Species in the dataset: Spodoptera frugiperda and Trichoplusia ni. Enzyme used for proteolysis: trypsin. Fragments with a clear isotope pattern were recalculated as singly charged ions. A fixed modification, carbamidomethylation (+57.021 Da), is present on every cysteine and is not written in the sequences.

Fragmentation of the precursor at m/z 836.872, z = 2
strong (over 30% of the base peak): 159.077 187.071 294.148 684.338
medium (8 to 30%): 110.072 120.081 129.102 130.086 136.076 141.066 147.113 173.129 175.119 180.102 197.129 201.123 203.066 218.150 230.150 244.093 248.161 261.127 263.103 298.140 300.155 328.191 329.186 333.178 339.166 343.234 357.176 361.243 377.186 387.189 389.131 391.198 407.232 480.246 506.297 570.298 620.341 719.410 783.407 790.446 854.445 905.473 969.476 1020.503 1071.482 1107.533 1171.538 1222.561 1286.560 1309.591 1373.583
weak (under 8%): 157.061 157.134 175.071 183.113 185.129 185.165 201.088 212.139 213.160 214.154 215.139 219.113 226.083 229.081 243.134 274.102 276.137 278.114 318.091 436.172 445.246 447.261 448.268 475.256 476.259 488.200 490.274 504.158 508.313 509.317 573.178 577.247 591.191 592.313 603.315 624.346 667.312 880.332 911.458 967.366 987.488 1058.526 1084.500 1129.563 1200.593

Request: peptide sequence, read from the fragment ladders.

Taking the precursor at m/z 836.872 with its charge of 2+, we get a neutral mass of 1671.729 Da.

y-ion ladder, read starting at the C-terminus, from H2O plus a proton (19.018):
y1 147.113: +128.095 = K
y2 294.148: +147.035 = M(+15.99)
y3 407.232: +113.084 = L/I
y4 570.298: +163.066 = Y
y5 684.338: +114.040 = N
y6 783.407: +99.069 = V
y7 854.445: +71.038 = A
y8 969.476: +115.031 = D
y9 1084.500: +115.024 = D
y10 1171.538: +87.038 = S
y11 1286.560: +115.022 = D
y12 1373.583: +87.023 = S
Delta (MH+ - last y): 299.15 = perhaps L/I + W (order unknown)

The b ions, taken from the N-terminus, build up from a proton (1.007):
b 187.071: +186.064 = perhaps W, or A + D, or E + G (order unknown)
b 300.155: +113.084 = L/I
b 387.189: +87.034 = S

Partial sequence: [186.064]LSDSDDAVNYLM[Oxidation]K. Mass does not tell L from I, so L stands for either.

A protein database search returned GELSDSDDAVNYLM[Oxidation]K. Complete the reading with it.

GE accounts for the 186.064 gap (calc. 186.064).
Its calculated mass is 1671.730 Da, and the precursor gives 1671.729.

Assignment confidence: high
Labelled peaks: 129.10: y1-H2O, 130.09: y1-NH3, 136.08: imm(Y), 147.11: y1, 159.08: a2, 187.07: b2, 230.15: y2-CH4SO, 276.14: y2-H2O, 294.15: y2, 300.16: b3, 318.09: internal DSD, 343.23: y3-CH4SO, 387.19: b4, 389.13: internal SDDA, 391.20: internal NYL, 407.23: y3, 506.30: y4-CH4SO, 570.30: y4, 620.34: y5-CH4SO, 667.31: y5-NH3, 684.34: y5, 719.41: y6-CH4SO, 783.41: y6, 790.45: y7-CH4SO, 854.45: y7, 905.47: y8-CH4SO, 969.48: y8, 1020.50: y9-CH4SO, 1084.50: y9, 1107.53: y10-CH4SO, 1171.54: y10, 1222.56: y11-CH4SO, 1286.56: y11, 1309.59: y12-CH4SO, 1373.58: y12